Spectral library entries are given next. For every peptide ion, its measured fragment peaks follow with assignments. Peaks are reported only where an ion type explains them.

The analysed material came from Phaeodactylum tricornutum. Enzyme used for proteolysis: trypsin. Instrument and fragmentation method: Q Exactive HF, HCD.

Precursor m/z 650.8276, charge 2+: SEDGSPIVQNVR
<peaks>
(101.071 5) "imm(Q)"
(173.055 6) "internal-DG"
(175.119 18) "y(1)"
(183.149 15) "internal-PI-CO"
(189.087 32) "a(2)"
(199.071 4) "b(2)-H2O"
(211.144 8) "internal-PI"
(217.081 23) "b(2)"
(242.077 6) "internal-DGS-H2O"
(260.088 7) "internal-DGS"
(314.096 5) "b(3)-H2O"
(332.109 10) "b(3)"
(371.200 4) "y(3)-NH3"
(388.230 7) "y(3)"
(413.249 8) "y(7)++"
(499.260 5) "y(4)-NH3"
(516.291 15) "y(4)"
(615.357 35) "y(5)"
(728.437 11) "y(6)"
(808.465 5) "y(7)-NH3"
(825.492 100) "y(7)"
(912.521 9) "y(8)"
(969.550 13) "y(9)"
(1084.570 19) "y(10)"
</peaks>
ID confidence: near certain, 99%

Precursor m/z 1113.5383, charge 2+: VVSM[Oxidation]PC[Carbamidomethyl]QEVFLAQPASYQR
<peaks>
(171.150 11) "a(2)"
(175.120 9) "y(1)"
(199.145 10) "b(2)"
(235.076 5) "internal-SM[Oxidation]"
(258.091 22) "internal-PC[Carbamidomethyl]"
(268.167 11) "b(3)-H2O"
(286.179 6) "b(3)"
(386.149 22) "internal-PC[Carbamidomethyl]Q"
(415.205 6) "b(4)-H2O"
(515.193 24) "internal-PC[Carbamidomethyl]QE"
(614.263 9) "internal-PC[Carbamidomethyl]QEV"
(704.340 6) "y(6)-NH3"
(721.365 100) "y(6)"
(832.402 6) "y(7)-NH3"
(849.424 27) "y(7)"
(920.462 37) "y(8)"
(1033.540 31) "y(9)"
(1180.621 41) "y(10)"
(1279.684 18) "y(11)"
(1408.745 11) "y(12)"
(1793.863 25) "y(15)"
</peaks>
ID confidence: near certain, 99%

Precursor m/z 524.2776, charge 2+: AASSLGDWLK
<peaks>
(115.087 100) "a(2)"
(129.102 47) "y(1)-H2O"
(130.087 24) "y(1)-NH3"
(143.082 76) "b(2)"
(147.113 30) "y(1)"
(159.092 57) "imm(W)"
(212.103 15) "b(3)-H2O"
(260.195 16) "y(2)"
(359.134 18) "internal-GDW"
(446.275 20) "y(3)"
(618.320 53) "y(5)"
(731.404 26) "y(6)"
(818.429 14) "y(7)"
(905.470 17) "y(8)"
</peaks>
ID confidence: near certain, 99%

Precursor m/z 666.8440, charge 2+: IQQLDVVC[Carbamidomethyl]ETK
<peaks>
(101.071 28) "imm(Q)"
(102.055 27) "imm(E)"
(129.102 31) "y(1)-H2O"
(147.112 28) "y(1)"
(225.123 44) "b(2)-NH3"
(242.149 100) "b(2)"
(248.160 43) "y(2)"
(357.176 27) "internal-QLD"
(359.193 24) "y(3)-H2O"
(370.208 28) "b(3)"
(377.203 20) "y(3)"
(391.126 22) "internal-C[Carbamidomethyl]ET"
(537.230 81) "y(4)"
(636.301 59) "y(5)"
(735.368 32) "y(6)"
(850.392 49) "y(7)"
(963.480 32) "y(8)"
(1074.514 29) "y(9)-NH3"
(1091.535 27) "y(9)"
</peaks>
ID confidence: near certain, 99%